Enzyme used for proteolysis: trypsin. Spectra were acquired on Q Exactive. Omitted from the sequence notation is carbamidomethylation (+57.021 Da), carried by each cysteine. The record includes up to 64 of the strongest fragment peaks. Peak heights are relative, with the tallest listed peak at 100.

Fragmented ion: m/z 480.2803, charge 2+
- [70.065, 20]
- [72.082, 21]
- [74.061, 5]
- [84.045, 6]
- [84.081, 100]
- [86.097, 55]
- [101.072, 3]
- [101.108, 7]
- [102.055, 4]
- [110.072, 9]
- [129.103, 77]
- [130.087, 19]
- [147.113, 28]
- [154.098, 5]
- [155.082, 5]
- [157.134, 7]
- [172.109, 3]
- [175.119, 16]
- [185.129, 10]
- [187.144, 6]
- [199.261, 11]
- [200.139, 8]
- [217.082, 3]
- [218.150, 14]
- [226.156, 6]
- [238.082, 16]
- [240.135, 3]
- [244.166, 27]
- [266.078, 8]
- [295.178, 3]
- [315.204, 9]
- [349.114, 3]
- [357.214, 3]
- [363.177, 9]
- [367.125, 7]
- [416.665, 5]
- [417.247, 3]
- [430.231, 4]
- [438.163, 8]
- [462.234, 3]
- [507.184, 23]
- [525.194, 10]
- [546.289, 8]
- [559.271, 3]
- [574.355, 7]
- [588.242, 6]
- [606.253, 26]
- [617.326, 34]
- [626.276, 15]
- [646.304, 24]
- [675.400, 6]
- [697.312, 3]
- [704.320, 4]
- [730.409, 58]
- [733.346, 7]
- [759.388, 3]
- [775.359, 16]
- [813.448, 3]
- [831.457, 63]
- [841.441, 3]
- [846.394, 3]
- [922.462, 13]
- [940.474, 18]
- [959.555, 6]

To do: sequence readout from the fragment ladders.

At charge 2+, a precursor m/z of 480.2803 gives a neutral mass of 958.546 Da.

y ladder, starting at 19.018 for water plus a proton, read from the C-terminus:
y1 175.119: +156.101 = R
y3 417.247: +242.128 = a mass that would fit E + L/I, or K + N
y4 546.289: +129.042 = E
y5 617.326: +71.037 = A
y6 730.409: +113.083 = L/I
y7 831.457: +101.048 = T
Last y -> MH+ (whole peptide): 128.10 = K

So far the sequence reads KTLAE<242.128>R, with masses in place of the unread parts. Mass does not tell L from I, so L stands for either.

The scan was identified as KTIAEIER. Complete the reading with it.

IE accounts for the 242.128 gap (calc. 242.127).
Total: 958.545 Da calculated, 958.546 Da from the precursor.

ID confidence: firm, 99%
Fragment assignments: 74.061 (imm T) | 84.045 (imm E-H2O) | 84.081 (imm K-NH3) | 86.097 (imm L/I) | 101.108 (a1) | 102.055 (imm E) | 175.119 (y1) | 417.247 (y3) | 546.289 (y4) | 617.326 (y5) | 730.409 (y6) | 813.448 (y7-H2O) | 831.457 (y7) | 959.555 (parent)
Likely also present: QALSEDAPK (2+), giving 147.113 (y1) | 244.166 (y2) | 315.204 (y3) | 430.231 (y4) | 559.271 (y5) | 646.304 (y6) | 759.388 (y7)